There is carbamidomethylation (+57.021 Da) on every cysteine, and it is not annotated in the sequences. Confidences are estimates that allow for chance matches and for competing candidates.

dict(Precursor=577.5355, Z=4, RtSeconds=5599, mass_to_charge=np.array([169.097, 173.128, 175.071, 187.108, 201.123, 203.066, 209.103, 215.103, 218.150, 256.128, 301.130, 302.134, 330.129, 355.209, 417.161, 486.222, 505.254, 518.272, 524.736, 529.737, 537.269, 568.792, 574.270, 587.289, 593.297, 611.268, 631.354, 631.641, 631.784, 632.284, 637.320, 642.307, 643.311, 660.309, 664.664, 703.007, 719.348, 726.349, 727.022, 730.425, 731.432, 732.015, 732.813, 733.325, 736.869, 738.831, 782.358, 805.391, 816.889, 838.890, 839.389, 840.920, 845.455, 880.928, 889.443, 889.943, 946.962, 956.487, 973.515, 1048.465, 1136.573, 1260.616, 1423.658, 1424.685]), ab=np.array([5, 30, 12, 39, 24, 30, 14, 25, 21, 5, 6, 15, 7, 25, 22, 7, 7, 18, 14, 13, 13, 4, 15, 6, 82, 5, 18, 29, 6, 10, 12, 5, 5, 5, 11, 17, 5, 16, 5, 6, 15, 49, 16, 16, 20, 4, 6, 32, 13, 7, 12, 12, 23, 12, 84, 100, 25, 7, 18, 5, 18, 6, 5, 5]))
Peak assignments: y(2) at 218.150 | y(3) at 355.209 | y(4) at 518.272 | y(5) at 631.354 | y(6) at 730.425 | y(7) at 845.455 | y(8) at 973.515 | y(9) at 1136.573 | y(9)++ at 568.792 | y(10)++ at 637.320 | y(12)++ at 736.869 | y(13)++ at 805.391 | y(13)+++ at 537.269 | y(14)++ at 840.920 | y(15)++ at 889.443 | y(15)+++ at 593.297 | y(16)++ at 946.962 | y(16)+++ at 631.641 | y(17)+++ at 664.664 | y(18)+++ at 703.007 | y(19)+++ at 732.015 | b(2) at 201.123 | b(15)++ at 838.890 | y(8)-NH3 at 956.487 | y(15)-NH3++ at 880.928 | a(2) at 173.128 | internal PA at 169.097 | internal SD-CO at 175.071 | internal DV-CO at 187.108 | internal SD at 203.066 | internal AH at 209.103 | internal DV at 215.103 | internal HY at 301.130 | internal SDV at 302.134 | internal DVD at 330.129 | internal SDVD at 417.161 | internal PAHAQ at 505.254 | internal PAHAQH at 642.307 | b(15)++ M+1 at 839.389 | y(15)++ M+1 at 889.943
Likeliest peptide: ISDVDPAHAQHYQDVLYHAK
Chance of being right: 99%
Competing matches: none found
Modifications: none
Calculated monoisotopic mass: 2306.1080 Da
Precursor mass error: +2.1 ppm
Matched intensity: 82%
Protein: Ras GTPase-activating-like protein IQGAP2 (IQGAP2, Q13576)
Neutral mass: 2306.113 Da

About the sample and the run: The material is from Homo sapiens. Conditions of this sample: material: peripheral blood mononuclear cell nuclear extract; treatment: none (nuclear proteome); extract: nuclear extract, FASP digest; method: label-free, SAX fractionation; fraction: SAX pH 6. Fragmented by HCD.